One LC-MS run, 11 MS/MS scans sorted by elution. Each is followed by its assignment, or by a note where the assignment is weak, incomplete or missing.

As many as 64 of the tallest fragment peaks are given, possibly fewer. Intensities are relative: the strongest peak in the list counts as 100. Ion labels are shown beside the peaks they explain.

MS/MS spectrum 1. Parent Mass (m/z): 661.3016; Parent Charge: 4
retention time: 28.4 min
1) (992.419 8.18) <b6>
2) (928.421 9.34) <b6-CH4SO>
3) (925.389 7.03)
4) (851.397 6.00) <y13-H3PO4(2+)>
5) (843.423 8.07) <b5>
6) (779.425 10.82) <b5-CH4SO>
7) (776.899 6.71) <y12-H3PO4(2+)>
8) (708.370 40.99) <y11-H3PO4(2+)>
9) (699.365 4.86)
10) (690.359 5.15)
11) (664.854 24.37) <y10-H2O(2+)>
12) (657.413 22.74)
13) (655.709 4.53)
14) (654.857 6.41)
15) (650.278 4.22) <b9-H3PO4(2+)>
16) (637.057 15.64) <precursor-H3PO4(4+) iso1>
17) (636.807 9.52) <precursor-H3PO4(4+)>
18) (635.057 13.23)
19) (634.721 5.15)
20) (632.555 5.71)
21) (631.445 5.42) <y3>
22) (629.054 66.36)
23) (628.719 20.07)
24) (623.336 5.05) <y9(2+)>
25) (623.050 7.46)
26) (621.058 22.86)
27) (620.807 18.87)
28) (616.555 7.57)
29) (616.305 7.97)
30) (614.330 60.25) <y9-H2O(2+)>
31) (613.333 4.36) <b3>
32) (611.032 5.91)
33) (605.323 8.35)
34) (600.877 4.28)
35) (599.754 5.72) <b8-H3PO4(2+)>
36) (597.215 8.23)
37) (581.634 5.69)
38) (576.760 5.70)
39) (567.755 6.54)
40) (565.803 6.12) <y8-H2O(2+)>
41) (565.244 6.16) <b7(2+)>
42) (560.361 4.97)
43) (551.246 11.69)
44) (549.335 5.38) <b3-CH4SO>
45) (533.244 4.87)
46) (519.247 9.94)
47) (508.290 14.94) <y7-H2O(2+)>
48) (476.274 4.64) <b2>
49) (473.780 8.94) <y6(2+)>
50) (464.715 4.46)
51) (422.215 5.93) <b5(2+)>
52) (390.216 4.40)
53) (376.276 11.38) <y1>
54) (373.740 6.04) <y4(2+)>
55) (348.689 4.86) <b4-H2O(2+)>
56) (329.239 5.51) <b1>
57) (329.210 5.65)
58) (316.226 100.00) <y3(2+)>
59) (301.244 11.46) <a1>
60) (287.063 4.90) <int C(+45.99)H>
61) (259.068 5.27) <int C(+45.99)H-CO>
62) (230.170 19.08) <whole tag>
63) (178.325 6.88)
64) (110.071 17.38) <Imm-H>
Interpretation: (+229.16)-VM(+15.99)HTQ(+0.98)C(+45.99)HS(+79.97)TPDSAEDVRK(+229.16)
Certainty: fairly high
PTMs: a TMT 6/10/11-plex tag on the N-terminus, oxidation on M2, deamidation on Q5, methylthio (MMTS) blocking on C6, phosphorylation on S8 and a TMT 6/10/11-plex tag on K18
Protein match: Alpha-2-HS-glycoprotein (Ahsg, P29699)
Organism: Mus musculus
Neutral mass: 2641.177 Da

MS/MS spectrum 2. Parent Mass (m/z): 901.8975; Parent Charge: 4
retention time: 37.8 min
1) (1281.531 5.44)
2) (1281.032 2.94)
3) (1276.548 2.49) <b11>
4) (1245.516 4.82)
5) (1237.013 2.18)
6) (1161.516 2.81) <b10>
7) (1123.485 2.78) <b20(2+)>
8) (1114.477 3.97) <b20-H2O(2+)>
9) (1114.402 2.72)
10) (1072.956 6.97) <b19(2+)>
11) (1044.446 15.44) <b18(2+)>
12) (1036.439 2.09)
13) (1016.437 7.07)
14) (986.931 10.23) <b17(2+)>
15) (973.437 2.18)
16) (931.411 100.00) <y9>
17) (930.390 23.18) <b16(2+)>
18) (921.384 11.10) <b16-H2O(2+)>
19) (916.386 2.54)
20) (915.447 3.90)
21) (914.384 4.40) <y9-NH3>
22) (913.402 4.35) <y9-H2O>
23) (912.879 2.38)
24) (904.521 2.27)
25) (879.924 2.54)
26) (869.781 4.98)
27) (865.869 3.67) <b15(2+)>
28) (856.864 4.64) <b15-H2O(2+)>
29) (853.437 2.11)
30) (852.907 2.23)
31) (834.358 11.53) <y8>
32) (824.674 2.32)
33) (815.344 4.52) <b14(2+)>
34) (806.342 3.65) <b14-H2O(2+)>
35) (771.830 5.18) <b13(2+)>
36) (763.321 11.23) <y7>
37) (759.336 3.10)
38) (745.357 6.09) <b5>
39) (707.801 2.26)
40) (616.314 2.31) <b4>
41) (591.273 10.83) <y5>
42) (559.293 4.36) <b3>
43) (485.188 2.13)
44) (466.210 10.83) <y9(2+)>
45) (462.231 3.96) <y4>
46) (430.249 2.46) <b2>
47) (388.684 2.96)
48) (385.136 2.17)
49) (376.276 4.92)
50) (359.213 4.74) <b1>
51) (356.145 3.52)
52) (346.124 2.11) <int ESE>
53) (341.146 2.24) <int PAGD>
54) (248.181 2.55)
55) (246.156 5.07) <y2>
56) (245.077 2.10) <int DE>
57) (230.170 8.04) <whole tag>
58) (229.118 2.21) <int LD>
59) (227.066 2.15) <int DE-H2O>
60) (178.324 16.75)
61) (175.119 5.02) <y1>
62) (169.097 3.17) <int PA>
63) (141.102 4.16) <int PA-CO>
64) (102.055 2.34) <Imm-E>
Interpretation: (+229.16)-EAEGEGNTGSDHQ(+0.98)STELDGTQDAIPAGDESEAR via the M+1 peak
Certainty: low
Other possibilities: (+229.16)-EAEGEGN(+0.98)TGSDHQSTELDGTQDAIPAGDESEAR via the M+1 peak (very low)
Protein match: Isoform 2 of Sarcalumenin (Srl, Q7TQ48-1)
Organism: Mus musculus
Neutral mass: 3603.561 Da (M+1 peak)

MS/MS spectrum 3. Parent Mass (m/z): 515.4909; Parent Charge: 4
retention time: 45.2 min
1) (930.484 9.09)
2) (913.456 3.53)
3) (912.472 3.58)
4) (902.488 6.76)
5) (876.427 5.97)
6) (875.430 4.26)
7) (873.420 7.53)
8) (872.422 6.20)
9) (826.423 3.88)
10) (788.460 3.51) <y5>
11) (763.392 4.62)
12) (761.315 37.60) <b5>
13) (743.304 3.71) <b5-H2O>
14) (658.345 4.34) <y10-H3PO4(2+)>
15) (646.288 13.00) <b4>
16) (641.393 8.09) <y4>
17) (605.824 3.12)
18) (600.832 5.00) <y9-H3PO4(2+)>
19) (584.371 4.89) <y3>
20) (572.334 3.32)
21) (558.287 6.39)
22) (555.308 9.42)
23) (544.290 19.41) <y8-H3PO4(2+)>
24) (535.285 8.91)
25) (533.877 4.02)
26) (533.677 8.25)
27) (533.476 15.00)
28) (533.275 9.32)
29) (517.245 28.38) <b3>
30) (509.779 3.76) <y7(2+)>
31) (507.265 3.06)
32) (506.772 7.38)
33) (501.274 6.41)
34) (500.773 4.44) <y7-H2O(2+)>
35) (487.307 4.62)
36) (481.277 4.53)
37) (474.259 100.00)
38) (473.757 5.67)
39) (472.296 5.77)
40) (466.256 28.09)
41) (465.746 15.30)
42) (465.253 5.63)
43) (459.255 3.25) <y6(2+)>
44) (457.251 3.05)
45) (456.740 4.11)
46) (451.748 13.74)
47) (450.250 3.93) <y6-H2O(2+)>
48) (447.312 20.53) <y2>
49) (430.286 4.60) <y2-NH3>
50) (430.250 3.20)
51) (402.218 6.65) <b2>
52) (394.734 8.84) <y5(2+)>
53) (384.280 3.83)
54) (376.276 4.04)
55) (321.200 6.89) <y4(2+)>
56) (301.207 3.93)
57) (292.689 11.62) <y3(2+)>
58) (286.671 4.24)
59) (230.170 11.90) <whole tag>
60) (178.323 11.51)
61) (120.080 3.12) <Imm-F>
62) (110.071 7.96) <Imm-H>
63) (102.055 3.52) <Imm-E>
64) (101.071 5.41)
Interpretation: (+229.16)-GDDEDIS(+79.97)TEFGHK(+229.16)A
Certainty: low
Other possibilities: (+229.16)-GDDEDIST(+79.97)EFGHK(+229.16)A (low)
Protein match: Histidine-rich calcium-binding protein (Hrc, Q9WVE4)
Organism: Mus musculus
Neutral mass: 2057.934 Da

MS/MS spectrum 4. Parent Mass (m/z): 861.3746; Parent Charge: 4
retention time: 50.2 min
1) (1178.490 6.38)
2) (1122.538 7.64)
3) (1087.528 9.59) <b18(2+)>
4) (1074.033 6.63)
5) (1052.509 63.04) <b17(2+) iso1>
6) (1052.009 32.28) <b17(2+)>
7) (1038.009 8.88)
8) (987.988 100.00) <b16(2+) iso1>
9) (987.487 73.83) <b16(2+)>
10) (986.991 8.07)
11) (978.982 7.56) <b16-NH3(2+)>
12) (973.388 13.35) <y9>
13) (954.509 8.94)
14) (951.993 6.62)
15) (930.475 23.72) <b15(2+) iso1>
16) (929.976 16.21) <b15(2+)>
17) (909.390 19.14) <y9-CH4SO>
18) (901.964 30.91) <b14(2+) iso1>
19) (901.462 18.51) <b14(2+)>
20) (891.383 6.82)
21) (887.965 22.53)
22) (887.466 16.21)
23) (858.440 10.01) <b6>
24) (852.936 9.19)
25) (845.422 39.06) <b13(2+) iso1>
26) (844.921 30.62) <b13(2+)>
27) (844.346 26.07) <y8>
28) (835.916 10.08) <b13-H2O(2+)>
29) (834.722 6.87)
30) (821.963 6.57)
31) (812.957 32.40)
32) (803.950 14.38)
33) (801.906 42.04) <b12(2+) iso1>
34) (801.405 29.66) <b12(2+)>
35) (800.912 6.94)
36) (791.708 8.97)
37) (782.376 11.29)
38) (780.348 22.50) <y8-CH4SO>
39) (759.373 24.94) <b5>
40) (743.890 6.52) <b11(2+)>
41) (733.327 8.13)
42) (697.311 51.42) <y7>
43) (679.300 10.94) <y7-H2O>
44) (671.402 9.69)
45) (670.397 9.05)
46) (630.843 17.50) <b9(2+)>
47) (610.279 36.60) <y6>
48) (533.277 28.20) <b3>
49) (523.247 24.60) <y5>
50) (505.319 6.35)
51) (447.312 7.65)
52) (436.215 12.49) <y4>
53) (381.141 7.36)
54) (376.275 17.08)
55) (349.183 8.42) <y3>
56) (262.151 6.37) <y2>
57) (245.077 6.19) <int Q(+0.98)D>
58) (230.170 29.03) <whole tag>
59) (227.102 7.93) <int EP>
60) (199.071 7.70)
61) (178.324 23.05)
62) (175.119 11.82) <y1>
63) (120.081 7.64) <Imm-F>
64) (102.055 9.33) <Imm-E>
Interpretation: (+229.16)-SSEPEVFVRPQ(+0.98)DSIGDEAS(+79.97)EEM(+15.99)SSSSSSR
Certainty: fairly high
PTMs: a TMT 6/10/11-plex tag on the N-terminus, deamidation on Q11, phosphorylation on S19 and oxidation on M22
Protein match: Seminal vesicle secretory protein 4 (Svs4, P18419)
Organism: Mus musculus
Neutral mass: 3441.469 Da

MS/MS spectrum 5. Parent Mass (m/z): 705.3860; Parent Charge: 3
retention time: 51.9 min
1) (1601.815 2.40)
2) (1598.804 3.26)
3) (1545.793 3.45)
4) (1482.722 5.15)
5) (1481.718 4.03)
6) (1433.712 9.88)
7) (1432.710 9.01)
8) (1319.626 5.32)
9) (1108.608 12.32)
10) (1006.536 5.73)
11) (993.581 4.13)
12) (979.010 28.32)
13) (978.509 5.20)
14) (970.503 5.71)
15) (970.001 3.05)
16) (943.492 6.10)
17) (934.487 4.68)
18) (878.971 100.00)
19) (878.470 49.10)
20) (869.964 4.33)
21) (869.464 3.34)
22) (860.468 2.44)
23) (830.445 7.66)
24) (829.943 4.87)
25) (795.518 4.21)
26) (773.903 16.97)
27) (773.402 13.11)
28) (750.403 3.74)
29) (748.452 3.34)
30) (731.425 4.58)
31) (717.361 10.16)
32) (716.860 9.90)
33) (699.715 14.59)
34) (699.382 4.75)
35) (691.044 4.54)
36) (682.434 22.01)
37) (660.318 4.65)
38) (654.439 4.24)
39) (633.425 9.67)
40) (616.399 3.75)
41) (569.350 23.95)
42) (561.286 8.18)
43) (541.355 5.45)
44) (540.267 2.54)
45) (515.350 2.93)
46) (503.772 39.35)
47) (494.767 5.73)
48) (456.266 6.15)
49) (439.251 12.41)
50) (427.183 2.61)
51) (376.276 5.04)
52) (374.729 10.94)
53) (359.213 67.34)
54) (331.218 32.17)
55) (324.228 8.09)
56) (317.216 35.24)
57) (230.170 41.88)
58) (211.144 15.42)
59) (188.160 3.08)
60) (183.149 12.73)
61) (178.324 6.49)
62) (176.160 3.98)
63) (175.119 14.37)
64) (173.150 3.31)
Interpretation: unidentified
Neutral mass: 2113.136 Da

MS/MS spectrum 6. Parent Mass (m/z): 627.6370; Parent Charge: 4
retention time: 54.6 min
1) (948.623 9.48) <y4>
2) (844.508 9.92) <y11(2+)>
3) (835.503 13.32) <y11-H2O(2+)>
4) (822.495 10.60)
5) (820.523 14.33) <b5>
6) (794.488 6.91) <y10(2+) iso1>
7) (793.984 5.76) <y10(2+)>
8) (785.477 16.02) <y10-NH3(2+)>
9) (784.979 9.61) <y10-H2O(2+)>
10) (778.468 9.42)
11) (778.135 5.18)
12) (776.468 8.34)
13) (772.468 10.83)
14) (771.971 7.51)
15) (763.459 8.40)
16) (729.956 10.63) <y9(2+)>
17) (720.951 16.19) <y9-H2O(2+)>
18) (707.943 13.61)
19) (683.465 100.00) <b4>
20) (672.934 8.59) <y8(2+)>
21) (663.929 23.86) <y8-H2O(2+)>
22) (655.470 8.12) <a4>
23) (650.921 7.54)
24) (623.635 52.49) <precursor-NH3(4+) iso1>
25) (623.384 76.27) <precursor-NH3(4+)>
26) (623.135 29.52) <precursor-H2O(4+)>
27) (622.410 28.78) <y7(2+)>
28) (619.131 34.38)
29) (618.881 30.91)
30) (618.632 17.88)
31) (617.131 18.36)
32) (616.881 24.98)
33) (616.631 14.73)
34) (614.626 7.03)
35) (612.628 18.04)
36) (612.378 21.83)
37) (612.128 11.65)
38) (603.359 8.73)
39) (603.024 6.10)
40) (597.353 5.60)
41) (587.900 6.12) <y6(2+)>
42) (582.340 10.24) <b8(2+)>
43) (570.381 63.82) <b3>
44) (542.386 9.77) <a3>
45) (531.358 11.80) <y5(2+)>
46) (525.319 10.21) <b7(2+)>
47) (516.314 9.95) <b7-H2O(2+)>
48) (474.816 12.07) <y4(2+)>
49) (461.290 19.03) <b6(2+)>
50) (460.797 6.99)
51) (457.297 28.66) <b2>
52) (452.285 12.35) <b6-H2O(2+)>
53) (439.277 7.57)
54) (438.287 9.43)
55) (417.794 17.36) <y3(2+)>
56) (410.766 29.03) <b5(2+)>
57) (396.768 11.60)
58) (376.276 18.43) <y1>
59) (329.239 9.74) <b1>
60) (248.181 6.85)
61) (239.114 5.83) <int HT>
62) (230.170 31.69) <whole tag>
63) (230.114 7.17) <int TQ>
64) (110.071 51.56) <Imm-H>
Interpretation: (+229.16)-VQLLHTQNTS(-18.01)LINTK(+229.16)K(+229.16)
Certainty: fairly high
Other possibilities: (+229.16)-VQLLHTQNT(-18.01)SLINTK(+229.16)K(+229.16) (very low)
PTMs: a TMT 6/10/11-plex tag on the N-terminus, dehydration on S10, a TMT 6/10/11-plex tag on K15 and a TMT 6/10/11-plex tag on K16
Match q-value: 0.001
Neutral mass: 2506.519 Da

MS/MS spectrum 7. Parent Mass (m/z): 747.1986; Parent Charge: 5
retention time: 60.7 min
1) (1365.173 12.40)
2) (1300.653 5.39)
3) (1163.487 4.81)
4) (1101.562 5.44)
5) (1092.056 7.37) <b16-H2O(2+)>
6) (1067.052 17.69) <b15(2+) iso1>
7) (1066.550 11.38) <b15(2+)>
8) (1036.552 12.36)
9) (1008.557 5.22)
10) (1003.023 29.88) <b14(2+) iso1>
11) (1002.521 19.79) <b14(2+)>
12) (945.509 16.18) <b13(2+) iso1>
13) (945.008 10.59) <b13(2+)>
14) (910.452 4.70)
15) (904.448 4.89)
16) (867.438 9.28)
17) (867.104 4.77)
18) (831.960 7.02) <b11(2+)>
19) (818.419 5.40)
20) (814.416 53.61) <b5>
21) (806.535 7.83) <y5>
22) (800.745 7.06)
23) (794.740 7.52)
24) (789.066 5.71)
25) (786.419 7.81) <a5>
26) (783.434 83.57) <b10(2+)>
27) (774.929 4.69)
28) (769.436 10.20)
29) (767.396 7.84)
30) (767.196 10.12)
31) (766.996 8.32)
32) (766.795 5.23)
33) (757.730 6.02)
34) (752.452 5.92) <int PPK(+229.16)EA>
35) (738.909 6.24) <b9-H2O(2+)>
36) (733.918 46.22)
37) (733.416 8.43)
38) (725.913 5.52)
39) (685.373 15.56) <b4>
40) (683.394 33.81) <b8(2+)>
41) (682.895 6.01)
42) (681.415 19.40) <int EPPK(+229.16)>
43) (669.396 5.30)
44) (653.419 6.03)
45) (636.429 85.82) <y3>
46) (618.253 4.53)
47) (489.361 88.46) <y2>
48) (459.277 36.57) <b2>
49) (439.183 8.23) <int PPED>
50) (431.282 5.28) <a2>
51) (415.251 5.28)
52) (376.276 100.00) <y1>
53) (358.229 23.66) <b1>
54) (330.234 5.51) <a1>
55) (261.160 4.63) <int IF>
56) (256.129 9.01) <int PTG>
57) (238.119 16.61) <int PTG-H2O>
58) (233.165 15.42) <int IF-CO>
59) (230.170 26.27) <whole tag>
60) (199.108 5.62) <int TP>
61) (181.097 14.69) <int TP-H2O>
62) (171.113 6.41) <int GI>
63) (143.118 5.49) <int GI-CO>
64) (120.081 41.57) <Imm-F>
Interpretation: (+229.16)-QTPEEPPK(+229.16)EAPPEDQS(-18.01)PTAEEPTGIFLK(+229.16)
Certainty: low
Other possibilities: (+229.16)-QTPEEPPK(+229.16)EAPPEDQSPT(-18.01)AEEPTGIFLK(+229.16) (very low); (+229.16)-QTPEEPPK(+229.16)EAPPEDQSPTAEEPT(-18.01)GIFLK(+229.16) (very low); (+229.16)-QTPEEPPK(+229.16)EAPPEDQSPTAE(-18.01)EPTGIFLK(+229.16) (very low)
Neutral mass: 3730.957 Da

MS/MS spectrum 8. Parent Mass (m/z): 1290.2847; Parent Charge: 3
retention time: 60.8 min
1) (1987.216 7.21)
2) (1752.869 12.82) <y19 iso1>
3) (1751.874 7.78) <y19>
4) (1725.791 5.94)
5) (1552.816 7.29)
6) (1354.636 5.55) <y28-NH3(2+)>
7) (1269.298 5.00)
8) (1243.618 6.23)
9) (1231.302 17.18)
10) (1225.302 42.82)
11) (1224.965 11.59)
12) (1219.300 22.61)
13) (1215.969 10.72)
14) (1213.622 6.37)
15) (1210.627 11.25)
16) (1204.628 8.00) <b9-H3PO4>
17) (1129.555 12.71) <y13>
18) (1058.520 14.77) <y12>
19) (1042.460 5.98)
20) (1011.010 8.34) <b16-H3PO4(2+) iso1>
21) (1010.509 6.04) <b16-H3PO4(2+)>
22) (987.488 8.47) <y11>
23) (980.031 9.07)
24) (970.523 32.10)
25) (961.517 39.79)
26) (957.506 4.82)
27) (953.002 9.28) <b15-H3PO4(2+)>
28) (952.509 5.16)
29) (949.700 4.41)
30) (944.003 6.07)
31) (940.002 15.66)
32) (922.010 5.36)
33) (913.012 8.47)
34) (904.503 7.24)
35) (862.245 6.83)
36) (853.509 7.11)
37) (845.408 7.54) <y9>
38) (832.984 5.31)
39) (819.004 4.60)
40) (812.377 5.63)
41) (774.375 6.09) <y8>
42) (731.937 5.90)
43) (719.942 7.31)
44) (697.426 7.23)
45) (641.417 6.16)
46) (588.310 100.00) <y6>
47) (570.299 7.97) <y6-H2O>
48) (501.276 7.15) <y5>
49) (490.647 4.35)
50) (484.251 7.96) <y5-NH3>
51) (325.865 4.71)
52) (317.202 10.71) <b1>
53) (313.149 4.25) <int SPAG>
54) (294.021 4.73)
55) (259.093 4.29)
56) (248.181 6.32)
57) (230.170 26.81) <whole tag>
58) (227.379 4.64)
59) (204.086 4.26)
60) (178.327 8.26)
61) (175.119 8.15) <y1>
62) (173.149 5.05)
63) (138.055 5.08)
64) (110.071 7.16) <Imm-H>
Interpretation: (+229.16)-SPLRT(+79.97)S(+79.97)LASLRSEQSN(+0.98)GSVLHEAAAAAADSPAGTR
Certainty: very low
Other possibilities: (+229.16)-SPLRTS(+79.97)LASLRSEQSNGS(+79.97)VLHEAAAAAADSPAGTR via the M+1 peak (very low); (+229.16)-SPLRTS(+79.97)LASLRSEQS(+79.97)NGSVLHEAAAAAADSPAGTR via the M+1 peak (very low); (+229.16)-SPLRTS(+79.97)LASLRS(+79.97)EQSNGSVLHEAAAAAADSPAGTR via the M+1 peak (very low)
Neutral mass: 3867.832 Da

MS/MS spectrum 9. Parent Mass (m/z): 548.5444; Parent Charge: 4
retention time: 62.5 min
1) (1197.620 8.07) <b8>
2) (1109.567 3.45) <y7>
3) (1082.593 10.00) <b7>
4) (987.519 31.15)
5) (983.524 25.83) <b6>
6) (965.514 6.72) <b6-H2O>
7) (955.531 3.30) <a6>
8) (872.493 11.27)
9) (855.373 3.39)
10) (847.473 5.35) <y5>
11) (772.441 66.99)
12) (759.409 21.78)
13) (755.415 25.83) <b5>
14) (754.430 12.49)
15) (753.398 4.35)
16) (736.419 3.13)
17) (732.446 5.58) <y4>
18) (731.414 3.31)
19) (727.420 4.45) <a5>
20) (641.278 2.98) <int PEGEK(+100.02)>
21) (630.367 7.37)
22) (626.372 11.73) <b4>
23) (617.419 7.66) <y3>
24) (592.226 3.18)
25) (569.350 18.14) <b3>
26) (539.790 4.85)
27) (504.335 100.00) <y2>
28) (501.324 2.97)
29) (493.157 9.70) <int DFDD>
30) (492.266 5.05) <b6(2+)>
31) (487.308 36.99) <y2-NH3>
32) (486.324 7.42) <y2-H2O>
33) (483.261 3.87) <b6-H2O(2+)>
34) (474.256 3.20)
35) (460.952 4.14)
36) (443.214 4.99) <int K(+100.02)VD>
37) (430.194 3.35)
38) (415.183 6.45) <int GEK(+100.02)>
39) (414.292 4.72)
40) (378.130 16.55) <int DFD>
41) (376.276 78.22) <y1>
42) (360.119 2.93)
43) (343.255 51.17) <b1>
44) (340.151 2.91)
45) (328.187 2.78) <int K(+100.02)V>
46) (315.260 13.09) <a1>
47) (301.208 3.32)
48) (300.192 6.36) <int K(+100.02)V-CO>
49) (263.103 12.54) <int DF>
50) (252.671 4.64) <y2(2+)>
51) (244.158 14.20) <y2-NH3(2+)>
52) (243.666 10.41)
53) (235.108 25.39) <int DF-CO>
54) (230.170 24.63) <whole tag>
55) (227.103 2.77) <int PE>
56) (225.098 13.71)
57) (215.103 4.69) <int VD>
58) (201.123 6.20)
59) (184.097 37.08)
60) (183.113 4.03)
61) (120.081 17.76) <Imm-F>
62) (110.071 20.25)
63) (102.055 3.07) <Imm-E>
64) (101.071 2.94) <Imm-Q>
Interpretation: (+229.16)-IPEGEK(+100.02)VDFDDIQK(+229.16)
Certainty: fairly high
PTMs: a TMT 6/10/11-plex tag on the N-terminus, succinylation on K6 and a TMT 6/10/11-plex tag on K14
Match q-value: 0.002
Protein match: Troponin T, fast skeletal muscle (Tnnt3, Q9QZ47)
Organism: Mus musculus
Neutral mass: 2190.148 Da

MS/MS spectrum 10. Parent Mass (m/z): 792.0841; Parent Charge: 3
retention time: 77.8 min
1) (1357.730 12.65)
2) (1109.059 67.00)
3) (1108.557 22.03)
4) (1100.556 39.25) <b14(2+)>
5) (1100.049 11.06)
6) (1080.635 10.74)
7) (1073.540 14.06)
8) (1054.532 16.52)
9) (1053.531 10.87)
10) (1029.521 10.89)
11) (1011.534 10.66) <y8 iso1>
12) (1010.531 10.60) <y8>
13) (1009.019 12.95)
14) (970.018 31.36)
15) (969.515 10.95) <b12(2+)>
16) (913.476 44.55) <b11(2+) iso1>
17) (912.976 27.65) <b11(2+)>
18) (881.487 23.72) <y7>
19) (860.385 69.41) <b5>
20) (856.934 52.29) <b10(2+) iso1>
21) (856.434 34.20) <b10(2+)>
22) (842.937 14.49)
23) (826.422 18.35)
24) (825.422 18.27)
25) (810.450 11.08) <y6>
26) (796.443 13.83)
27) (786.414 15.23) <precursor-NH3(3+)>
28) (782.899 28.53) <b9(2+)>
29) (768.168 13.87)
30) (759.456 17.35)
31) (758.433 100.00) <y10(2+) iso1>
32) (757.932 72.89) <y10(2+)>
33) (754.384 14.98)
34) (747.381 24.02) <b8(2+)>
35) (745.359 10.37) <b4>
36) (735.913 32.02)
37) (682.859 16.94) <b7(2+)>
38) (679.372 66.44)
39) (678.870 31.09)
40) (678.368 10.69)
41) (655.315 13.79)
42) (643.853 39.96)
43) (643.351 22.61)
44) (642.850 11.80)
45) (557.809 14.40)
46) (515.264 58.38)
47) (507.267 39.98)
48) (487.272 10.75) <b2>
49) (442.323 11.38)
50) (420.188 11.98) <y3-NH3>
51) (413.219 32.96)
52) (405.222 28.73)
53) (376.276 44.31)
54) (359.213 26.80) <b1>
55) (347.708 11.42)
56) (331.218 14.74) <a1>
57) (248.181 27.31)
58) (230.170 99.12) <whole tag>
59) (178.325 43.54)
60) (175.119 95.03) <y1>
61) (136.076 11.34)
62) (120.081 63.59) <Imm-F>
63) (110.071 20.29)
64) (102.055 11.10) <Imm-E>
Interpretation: (+229.16)-EQQ(+0.98)EDFK(+229.16)EAFLLFDR
Certainty: fairly high
Other possibilities: (+229.16)-EQ(+0.98)QEDFK(+229.16)EAFLLFDR (very low)
PTMs: a TMT 6/10/11-plex tag on the N-terminus, deamidation on Q3 and a TMT 6/10/11-plex tag on K7
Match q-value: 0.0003
Protein match: Myosin light chain 1/3, skeletal muscle isoform (Myl1, P05977)
Organism: Mus musculus
Neutral mass: 2373.230 Da

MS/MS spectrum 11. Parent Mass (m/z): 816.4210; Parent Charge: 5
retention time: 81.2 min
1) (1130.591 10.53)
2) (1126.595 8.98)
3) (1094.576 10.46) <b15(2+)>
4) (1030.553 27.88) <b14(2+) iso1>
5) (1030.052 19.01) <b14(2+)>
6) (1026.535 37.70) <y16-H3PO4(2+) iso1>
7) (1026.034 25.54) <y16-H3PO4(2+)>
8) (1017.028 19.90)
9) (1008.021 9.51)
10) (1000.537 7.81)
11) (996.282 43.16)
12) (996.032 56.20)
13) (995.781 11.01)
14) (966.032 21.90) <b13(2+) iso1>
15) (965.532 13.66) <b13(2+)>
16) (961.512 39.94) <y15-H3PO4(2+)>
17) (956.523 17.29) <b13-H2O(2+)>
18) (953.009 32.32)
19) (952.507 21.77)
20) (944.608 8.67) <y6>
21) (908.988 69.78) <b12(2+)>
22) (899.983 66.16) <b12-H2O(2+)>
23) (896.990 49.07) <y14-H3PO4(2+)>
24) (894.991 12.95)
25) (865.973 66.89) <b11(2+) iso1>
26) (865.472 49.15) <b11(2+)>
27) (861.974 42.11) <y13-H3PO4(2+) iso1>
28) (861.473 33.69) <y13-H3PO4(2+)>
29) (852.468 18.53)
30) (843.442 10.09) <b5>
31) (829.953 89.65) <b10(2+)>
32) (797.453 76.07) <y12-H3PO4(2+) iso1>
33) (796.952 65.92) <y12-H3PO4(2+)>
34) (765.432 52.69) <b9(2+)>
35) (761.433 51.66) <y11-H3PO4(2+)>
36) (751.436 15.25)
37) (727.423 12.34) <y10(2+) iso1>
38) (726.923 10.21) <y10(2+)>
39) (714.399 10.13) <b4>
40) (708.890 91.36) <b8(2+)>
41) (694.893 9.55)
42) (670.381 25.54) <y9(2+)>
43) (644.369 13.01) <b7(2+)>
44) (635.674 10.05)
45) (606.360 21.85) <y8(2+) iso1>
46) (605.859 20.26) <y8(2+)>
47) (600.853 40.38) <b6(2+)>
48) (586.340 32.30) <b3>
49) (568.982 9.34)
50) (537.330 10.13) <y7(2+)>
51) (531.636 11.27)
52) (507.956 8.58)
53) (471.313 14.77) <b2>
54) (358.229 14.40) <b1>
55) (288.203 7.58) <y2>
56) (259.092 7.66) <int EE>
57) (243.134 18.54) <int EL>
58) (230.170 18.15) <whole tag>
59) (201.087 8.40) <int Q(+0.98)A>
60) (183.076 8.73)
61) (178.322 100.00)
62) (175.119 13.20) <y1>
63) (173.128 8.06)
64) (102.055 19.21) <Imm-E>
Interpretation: (+229.16)-QIDQEK(+229.16)SELQ(+0.98)ASLEEAEAS(+79.97)LEHEEGK(+229.16)ILR
Certainty: fairly high
PTMs: a TMT 6/10/11-plex tag on the N-terminus, a TMT 6/10/11-plex tag on K6, deamidation on Q10, phosphorylation on S19 and a TMT 6/10/11-plex tag on K26
Protein match: Myosin-4 (Myh4, Q5SX39)
Organism: Mus musculus
Neutral mass: 4077.069 Da

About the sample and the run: Sample source (organism): Mus musculus. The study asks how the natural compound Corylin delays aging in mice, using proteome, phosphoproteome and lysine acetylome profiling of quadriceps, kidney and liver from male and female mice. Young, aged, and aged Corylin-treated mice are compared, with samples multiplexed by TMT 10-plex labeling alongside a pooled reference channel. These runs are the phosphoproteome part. Experimental condition: strain: C57BL/6J; material: quadriceps muscle; extract: TiO2 phosphopeptide enrichment (acetyl-lysine flow-through); sex: male; mixed groups: young, aged, aged + Corylin, pooled reference. Peptides were produced with trypsin as the protease. For these measurements the instrument was Orbitrap Fusion Lumos.